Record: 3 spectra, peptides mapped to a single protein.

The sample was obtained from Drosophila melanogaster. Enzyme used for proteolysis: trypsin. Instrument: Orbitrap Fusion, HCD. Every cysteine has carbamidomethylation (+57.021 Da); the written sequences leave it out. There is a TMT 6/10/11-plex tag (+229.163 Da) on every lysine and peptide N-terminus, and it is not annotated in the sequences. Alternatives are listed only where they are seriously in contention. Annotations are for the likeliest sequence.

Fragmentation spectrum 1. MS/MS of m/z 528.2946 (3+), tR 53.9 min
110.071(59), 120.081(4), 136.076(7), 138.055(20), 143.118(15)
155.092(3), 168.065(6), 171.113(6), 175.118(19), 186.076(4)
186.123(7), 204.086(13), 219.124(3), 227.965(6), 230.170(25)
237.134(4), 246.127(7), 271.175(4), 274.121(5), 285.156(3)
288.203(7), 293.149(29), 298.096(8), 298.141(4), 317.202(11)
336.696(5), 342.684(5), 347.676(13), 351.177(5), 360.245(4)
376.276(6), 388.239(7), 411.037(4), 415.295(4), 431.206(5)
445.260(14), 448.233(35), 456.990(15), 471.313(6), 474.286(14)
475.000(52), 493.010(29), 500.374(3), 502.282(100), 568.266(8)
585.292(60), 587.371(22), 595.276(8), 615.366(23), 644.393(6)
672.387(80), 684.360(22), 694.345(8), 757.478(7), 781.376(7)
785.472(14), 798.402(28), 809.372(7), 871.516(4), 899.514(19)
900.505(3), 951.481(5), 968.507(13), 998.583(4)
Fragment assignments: 175.118 y1 | 288.203 y2 | 448.233 y3 | 585.292 y4 | 293.149 y4++ | 684.360 y5 | 342.684 y5++ | 798.402 y6 | 968.507 y8 | 317.202 b1 | 388.239 b2 | 445.260 b3 | 502.282 b4 | 615.366 b5 | 672.387 b6 | 785.472 b7 | 899.514 b8 | 998.583 b9 | 271.175 y2-NH3 | 431.206 y3-NH3 | 568.266 y4-NH3 | 781.376 y6-NH3 | 951.481 y8-NH3 | 360.245 a2 | 474.286 a4 | 587.371 a5 | 644.393 a6 | 757.478 a7 | 871.516 a8 | 143.118 internal-GI-CO | 171.113 internal-GI | 237.134 internal-VH | 246.127 internal-CI-CO | 274.121 internal-CI | 285.156 internal-GLN | 298.096 internal-HC | 351.177 internal-NVH | 110.071 immonium H | 230.170 cleaved tag
Best candidate: SAGGIGLNVHCIR
How sure: 99%

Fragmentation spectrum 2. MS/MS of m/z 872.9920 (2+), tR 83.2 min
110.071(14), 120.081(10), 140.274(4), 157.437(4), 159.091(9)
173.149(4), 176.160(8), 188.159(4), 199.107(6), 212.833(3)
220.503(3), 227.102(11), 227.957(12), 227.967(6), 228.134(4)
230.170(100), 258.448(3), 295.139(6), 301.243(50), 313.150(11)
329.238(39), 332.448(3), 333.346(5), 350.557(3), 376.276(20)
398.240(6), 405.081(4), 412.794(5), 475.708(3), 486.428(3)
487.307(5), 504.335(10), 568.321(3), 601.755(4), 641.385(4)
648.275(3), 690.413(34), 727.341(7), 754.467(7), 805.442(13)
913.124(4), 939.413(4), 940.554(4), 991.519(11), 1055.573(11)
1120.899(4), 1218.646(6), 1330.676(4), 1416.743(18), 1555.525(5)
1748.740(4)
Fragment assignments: 376.276 y1 | 504.335 y2 | 690.413 y3 | 805.442 y4 | 991.519 y5 | 1218.646 y7 | 1416.743 y9 | 329.238 b1 | 641.385 b4 | 754.467 b5 | 940.554 b6 | 1055.573 b7 | 487.307 y2-NH3 | 301.243 a1 | 199.107 internal-PT | 228.134 internal-NL | 295.139 internal-PTN-H2O | 313.150 internal-PTN | 727.341 internal-PTNLWD | 159.091 immonium W | 230.170 cleaved tag
Best candidate: VPTNLWDWQK
How sure: 99%

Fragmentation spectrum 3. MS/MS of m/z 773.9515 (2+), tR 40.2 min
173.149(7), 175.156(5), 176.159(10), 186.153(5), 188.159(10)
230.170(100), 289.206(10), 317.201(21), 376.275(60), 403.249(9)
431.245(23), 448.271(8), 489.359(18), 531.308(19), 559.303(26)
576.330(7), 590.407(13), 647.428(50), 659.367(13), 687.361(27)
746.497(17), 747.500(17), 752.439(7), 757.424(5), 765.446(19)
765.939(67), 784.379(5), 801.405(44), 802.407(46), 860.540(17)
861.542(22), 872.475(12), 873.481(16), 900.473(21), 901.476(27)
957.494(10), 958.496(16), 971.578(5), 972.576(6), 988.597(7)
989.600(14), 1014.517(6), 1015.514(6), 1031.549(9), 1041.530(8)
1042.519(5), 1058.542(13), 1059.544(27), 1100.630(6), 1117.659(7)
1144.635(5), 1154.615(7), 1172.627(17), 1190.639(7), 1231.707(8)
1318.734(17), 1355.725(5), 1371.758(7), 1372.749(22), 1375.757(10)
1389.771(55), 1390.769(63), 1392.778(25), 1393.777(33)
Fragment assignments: 376.275 y1 | 489.359 y2 | 590.407 y3 | 647.428 y4 | 746.497 y5 | 860.540 y6 | 988.597 y7 | 317.201 b1 | 431.245 b2 | 559.303 b3 | 687.361 b4 | 801.405 b5 | 900.473 b6 | 957.494 b7 | 1058.542 b8 | 971.578 y7-NH3 | 784.379 b5-NH3 | 289.206 a1 | 403.249 a2 | 531.308 a3 | 659.367 a4 | 872.475 a6 | 230.170 cleaved tag | 802.407 b5 M+1 | 972.576 y7-NH3 M+1
Best candidate: SNQQNVGTIK
How sure: 99%

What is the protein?
Ribonucleoside-diphosphate reductase large subunit (RnrL, P48591).

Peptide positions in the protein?
SAGGIGLNVHCIR (255-267), SNQQNVGTIK (426-435), VPTNLWDWQK (585-594).

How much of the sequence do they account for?
That is 33 of 812 residues, so 4%.